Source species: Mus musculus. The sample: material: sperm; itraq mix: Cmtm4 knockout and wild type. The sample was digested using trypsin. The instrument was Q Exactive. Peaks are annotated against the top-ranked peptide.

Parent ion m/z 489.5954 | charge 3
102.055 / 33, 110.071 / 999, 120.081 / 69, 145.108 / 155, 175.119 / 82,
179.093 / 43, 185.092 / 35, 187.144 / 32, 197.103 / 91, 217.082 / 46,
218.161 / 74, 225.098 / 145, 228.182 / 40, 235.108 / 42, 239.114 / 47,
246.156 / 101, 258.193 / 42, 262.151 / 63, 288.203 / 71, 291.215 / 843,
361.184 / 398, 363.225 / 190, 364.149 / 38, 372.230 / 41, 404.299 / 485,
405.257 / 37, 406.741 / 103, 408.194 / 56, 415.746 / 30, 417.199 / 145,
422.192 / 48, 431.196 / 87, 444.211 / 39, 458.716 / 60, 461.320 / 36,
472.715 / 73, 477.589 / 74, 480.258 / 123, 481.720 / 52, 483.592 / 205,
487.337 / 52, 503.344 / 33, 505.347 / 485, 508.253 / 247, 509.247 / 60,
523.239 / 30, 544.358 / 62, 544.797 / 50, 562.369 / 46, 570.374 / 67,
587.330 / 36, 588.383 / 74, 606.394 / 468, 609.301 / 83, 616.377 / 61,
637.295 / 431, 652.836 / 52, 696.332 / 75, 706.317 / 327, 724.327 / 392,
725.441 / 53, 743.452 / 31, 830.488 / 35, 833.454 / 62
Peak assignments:
y(1) +K[+144.1021]	291.215
y(2) +L	404.299
y(3) +T	505.347
y(4) +T	606.394
y(5) +H	743.452
y(5)^2	372.230
y(6) +S	830.488
y(6)^2	415.746
b(1) +[+144.1021]-T	246.156
b(2) +D	361.184
b(3) +F	508.253
b(4) +E	637.295
b(5) +S	724.327
b(6)^2 +H	431.196
b(7)^2 +T	481.720
y(3)-18	487.337
y(4)-18	588.383
y(5)-18	725.441
y(5)-18^2	363.225
y(6)-18^2	406.741
y(8)-18^2	544.797
b(5)-18	706.317
b(6)-18^2	422.192
b(7)-18^2	472.715
b(8)-18^2	523.239
a(1)	218.161
a(4)	609.301
a(5)	696.332
precursor-18^3	483.592
SH-28 internal	197.103
ES internal	217.082
SH internal	225.098
HT internal	239.114
FES internal	364.149
E immonium	102.055
H immonium	110.071
F immonium	120.081
intact tag	145.108
Putative IDs:
* [+144.1021]-TDFESHTTLK[+144.1021] (very strong)
Elemental formula: C59[13C]6H103N15[15N]2O21
Theoretical neutral mass: 1465.7656 Da
Backbone bonds with an ion: 9 of 9
Neutral mass: 1465.764 Da
Order not shown by the fragments: none